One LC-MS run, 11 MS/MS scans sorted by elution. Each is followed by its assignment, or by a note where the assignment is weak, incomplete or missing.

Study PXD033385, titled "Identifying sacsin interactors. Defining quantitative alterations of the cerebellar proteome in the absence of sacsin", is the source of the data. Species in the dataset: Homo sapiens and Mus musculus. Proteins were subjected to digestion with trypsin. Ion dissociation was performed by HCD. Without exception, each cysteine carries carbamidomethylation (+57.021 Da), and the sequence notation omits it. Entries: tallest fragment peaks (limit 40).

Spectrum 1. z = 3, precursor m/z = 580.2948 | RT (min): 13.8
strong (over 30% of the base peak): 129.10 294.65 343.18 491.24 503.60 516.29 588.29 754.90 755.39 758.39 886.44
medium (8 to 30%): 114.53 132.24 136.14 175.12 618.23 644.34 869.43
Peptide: QHPQPPPAQNQNQVR
Probability correct: 0.99
Calculated mass: 1737.8659 Da
Bonds covered: 8 of 14
Protein's organism: Mus musculus
Fragment annotation: {"y1": 175.12, "b5 2+": 294.65, "b6 2+": 343.18, "b4": 491.24, "y4": 516.29, "b5": 588.29, "y5": 644.34, "y6": 758.39, "y7-NH3": 869.43, "y7": 886.44}

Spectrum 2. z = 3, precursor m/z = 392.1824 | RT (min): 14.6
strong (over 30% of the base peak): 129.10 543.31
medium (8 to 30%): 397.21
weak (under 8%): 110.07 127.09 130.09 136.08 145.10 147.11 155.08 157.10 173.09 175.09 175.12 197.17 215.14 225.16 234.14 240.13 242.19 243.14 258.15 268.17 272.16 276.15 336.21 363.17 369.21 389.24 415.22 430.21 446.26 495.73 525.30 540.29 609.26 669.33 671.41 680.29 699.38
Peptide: SPMCHQLSSK
Probability correct: 0.90
Calculated mass: 1173.5271 Da
Bonds covered: 6 of 9
Protein's organism: Mus musculus
Fragment annotation: {"Imm-H": 110.07, "y1-H2O": 129.10, "y1-NH3": 130.09, "y1": 147.11, "a2": 157.10, "y2": 234.14, "y9 3+": 363.17, "y7 2+": 430.21, "y8 2+": 495.73, "y6": 699.38}

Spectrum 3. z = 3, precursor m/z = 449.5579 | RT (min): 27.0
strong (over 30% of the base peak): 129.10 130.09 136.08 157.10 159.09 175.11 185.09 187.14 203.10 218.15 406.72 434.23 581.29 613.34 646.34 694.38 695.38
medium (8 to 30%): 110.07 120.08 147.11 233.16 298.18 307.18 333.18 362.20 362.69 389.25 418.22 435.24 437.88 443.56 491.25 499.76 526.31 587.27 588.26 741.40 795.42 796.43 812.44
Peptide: QGYWAQSHTLR
Probability correct: 0.99
Calculated mass: 1345.6527 Da
Bonds covered: 7 of 10
Protein's organism: Mus musculus
Fragment annotation: {"Imm-H": 110.07, "Imm-Y": 136.08, "Imm-W": 159.09, "y5 2+": 307.18, "y6-H2O 2+": 362.20, "y6-NH3 2+": 362.69, "y3": 389.25, "y7 2+": 406.72, "prec-H2O 3+": 443.56, "y8-NH3 2+": 491.25, "y8 2+": 499.76, "y4": 526.31, "y9 2+": 581.29, "b5-H2O": 588.26, "y5": 613.34, "y6": 741.40, "y7": 812.44}
Further peaks fit a co-eluting peptide: TTIFTDAK [z=2] - y1 147.11, b2 203.10, y2 218.15, y3 333.18, y4 434.23, y6 694.38, y7 795.42

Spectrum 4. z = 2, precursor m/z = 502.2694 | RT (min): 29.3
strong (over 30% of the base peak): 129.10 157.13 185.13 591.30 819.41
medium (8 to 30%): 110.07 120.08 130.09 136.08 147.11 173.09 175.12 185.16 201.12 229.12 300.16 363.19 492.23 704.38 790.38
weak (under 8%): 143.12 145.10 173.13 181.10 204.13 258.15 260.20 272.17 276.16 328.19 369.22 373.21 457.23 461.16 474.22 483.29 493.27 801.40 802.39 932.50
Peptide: ALDIVESEK
Probability correct: 0.99
Calculated mass: 1002.5233 Da
Bonds covered: 8 of 8
Protein's organism: Mus musculus
Fragment annotation: {"y1-H2O": 129.10, "y1-NH3": 130.09, "y1": 147.11, "a2": 157.13, "b2": 185.13, "int LD-CO": 201.12, "int LD": 229.12, "y2-H2O": 258.15, "y2": 276.16, "b3": 300.16, "int DIV": 328.19, "y3": 363.19, "int DIVE": 457.23, "y4-H2O": 474.22, "y4": 492.23, "y5": 591.30, "y6": 704.38, "y7-H2O": 801.40, "y7-NH3": 802.39, "y7": 819.41, "y8": 932.50}

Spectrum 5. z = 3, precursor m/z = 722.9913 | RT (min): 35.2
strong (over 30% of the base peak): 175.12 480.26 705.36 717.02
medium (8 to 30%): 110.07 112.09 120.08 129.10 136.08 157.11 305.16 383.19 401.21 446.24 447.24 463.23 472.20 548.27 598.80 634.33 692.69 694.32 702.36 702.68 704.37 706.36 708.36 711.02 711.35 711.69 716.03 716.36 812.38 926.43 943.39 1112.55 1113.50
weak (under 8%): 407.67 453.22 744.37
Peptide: RHEDFEEVAQNTYTNADK
Probability correct: 0.90
Calculated mass: 2165.9614 Da
Bonds covered: 6 of 17
Fragment annotation: {"Imm-H": 110.07, "Imm-R-NH3": 112.09, "Imm-F": 120.08, "y1-H2O": 129.10, "Imm-Y": 136.08, "b6 2+": 407.67, "b7 2+": 472.20, "y5": 548.27, "y7": 812.38, "y8": 926.43, "b7": 943.39, "b9": 1113.50}

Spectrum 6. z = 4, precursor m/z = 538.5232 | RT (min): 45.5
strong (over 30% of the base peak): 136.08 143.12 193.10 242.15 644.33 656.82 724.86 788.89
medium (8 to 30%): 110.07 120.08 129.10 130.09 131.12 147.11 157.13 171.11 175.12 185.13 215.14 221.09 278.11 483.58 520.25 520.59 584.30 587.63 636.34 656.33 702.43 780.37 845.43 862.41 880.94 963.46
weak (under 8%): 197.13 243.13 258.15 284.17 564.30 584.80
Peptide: GYGIALQHGSPYRDVFSQR
Probability correct: 0.99
Calculated mass: 2150.0657 Da
Bonds covered: 9 of 18
Fragment annotation: {"Imm-H": 110.07, "Imm-F": 120.08, "Imm-Y": 136.08, "int GI-CO": 143.12, "int IA-CO": 157.13, "int GI": 171.11, "y1": 175.12, "int IA": 185.13, "a2": 193.10, "b2": 221.09, "int LQ": 242.15, "b3": 278.11, "y12 3+": 483.58, "y4-NH3": 520.25, "y9 2+": 584.30, "y15 3+": 587.63, "y17 3+": 644.33, "y11 2+": 656.33, "y11 2+ isotope": 656.82, "y12 2+": 724.86, "y13-NH3 2+": 780.37, "y13 2+": 788.89, "y14 2+": 845.43, "y15 2+": 880.94}

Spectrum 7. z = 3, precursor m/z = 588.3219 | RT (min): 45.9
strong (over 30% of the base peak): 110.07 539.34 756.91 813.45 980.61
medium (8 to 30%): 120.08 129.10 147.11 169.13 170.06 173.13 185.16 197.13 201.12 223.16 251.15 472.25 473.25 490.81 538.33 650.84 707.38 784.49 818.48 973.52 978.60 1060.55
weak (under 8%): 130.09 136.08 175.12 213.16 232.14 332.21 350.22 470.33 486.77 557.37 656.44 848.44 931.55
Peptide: HLVIAQELADRVGEGR
Probability correct: 0.90
Calculated mass: 1761.9486 Da
Bonds covered: 7 of 15
Protein's organism: Mus musculus
Fragment annotation: {"Imm-H": 110.07, "y1": 175.12, "a2": 223.16, "y2": 232.14, "b2": 251.15, "b3-H2O": 332.21, "b3": 350.22, "y9 2+": 486.77, "y12 2+": 650.84, "y13 2+": 707.38, "y14 2+": 756.91, "y15 2+": 813.45}

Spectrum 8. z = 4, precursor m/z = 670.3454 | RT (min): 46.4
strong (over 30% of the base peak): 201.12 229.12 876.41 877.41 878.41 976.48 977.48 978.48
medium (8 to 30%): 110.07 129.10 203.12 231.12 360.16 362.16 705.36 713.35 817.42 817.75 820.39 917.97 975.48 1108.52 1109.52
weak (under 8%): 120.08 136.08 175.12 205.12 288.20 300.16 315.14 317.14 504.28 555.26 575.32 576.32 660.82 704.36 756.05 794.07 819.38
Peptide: DIAITSDKPAAAVGMAGSFTDAERRK
Probability correct: 0.60
Fragment annotation: {"Imm-F": 120.08, "y1-H2O": 129.10, "a2": 201.12, "b2": 229.12, "b3": 300.16, "y13 2+": 713.35, "y22 3+": 756.05, "y24 3+": 817.42, "y18 2+": 917.97}

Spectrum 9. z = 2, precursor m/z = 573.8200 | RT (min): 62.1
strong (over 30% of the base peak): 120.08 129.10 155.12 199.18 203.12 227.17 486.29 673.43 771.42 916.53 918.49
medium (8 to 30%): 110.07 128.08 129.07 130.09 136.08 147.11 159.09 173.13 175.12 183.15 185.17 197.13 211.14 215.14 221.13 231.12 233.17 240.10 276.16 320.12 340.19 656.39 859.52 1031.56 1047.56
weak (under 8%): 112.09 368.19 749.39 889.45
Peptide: VMGWVSGLGLK
Probability correct: 0.99
Calculated mass: 1145.6267 Da
Bonds covered: 4 of 10
Fragment annotation: {"y1-H2O": 129.10, "y1-NH3": 130.09, "y1": 147.11, "Imm-W": 159.09, "a2": 203.12, "b2": 231.12, "y7-NH3": 656.39, "y7": 673.43, "y9": 916.53, "y10": 1047.56}

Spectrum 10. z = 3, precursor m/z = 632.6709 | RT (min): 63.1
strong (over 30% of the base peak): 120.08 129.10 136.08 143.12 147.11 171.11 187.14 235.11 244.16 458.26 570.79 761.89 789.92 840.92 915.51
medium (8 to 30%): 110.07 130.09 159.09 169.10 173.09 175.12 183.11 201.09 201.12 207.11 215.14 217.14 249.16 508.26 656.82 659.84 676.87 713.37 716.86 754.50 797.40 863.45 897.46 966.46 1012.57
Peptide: AVFPEGPWEEPLQLRK
Probability correct: 0.90
Calculated mass: 1894.9941 Da
Bonds covered: 6 of 15
Protein's organism: Mus musculus
Fragment annotation: {"Imm-F": 120.08, "y1-H2O": 129.10, "y1-NH3": 130.09, "a2": 143.12, "y1": 147.11, "Imm-W": 159.09, "b2": 171.11, "y11 2+": 676.87, "y6": 754.50, "y13 2+": 789.92, "y14 2+": 863.45, "y8": 1012.57}

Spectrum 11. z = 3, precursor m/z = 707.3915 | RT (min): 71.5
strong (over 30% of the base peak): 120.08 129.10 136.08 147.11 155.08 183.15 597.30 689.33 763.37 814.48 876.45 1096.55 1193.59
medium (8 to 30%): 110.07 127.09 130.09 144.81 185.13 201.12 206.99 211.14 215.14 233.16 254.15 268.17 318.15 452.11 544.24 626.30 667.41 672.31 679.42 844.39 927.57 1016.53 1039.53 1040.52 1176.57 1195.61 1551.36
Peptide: GKTPGIIFIPGYLSNMNGIK
Probability correct: 0.90
Calculated mass: 2119.1500 Da
Bonds covered: 8 of 19
Protein's organism: Mus musculus
Fragment annotation: {"Imm-F": 120.08, "int PG-CO": 127.09, "y1-H2O": 129.10, "y1-NH3": 130.09, "Imm-Y": 136.08, "y1": 147.11, "int PG": 155.08, "int IP-CO": 183.15, "int LS": 201.12, "int IP": 211.14, "int PGI": 268.17, "int PGY": 318.15, "y11 2+": 597.30, "b7": 667.41, "y7": 763.37, "b8": 814.48, "y8": 876.45, "b9": 927.57, "y9": 1039.53, "y10": 1096.55, "y11-NH3": 1176.57, "y11": 1193.59}